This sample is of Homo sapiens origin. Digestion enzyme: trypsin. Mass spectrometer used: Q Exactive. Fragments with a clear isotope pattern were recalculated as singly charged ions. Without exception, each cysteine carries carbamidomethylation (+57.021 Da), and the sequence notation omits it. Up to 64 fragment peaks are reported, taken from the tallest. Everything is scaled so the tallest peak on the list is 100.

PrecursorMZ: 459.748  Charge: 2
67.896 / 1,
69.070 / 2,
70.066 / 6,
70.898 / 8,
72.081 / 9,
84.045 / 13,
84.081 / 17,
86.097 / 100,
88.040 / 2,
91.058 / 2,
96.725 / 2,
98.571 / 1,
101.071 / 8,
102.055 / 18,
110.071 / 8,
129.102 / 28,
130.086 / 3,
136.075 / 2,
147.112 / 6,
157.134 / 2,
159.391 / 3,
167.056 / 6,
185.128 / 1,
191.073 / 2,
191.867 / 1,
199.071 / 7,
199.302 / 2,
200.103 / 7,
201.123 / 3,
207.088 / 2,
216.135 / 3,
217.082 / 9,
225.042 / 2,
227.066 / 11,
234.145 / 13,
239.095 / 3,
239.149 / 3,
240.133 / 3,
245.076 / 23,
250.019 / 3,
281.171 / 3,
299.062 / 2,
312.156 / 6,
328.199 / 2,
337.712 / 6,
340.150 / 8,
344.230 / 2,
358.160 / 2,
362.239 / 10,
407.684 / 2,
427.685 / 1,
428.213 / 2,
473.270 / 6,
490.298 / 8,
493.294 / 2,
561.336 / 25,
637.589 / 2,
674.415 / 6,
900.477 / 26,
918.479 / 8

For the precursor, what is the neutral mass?
The calculation (m/z − 1.00728) × 2 returns 917.481 Da.

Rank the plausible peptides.
EDIAQKSK
Certainty: 99%

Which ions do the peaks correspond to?
84.045 Imm-E-H2O, 84.081 Imm-K-NH3, 86.097 Imm-L/I, 88.040 Imm-D, 101.071 Imm-Q, 102.055 a1, 129.102 y1-H2O, 130.086 y1-NH3, 147.112 y1, 157.134 int. IA-CO, 185.128 int. IA, 200.103 int. AQ, 216.135 y2-H2O, 217.082 a2, 227.066 b2-H2O, 234.145 y2, 245.076 b2, 281.171 y5++, 328.199 int. AQK, 337.712 y6++, 340.150 b3-H2O, 344.230 y3-H2O, 358.160 b3, 362.239 y3, 428.213 int. DIAQ, 473.270 y4-NH3, 490.298 y4, 561.336 y5, 674.415 y6

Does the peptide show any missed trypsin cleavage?
1 found, after K6.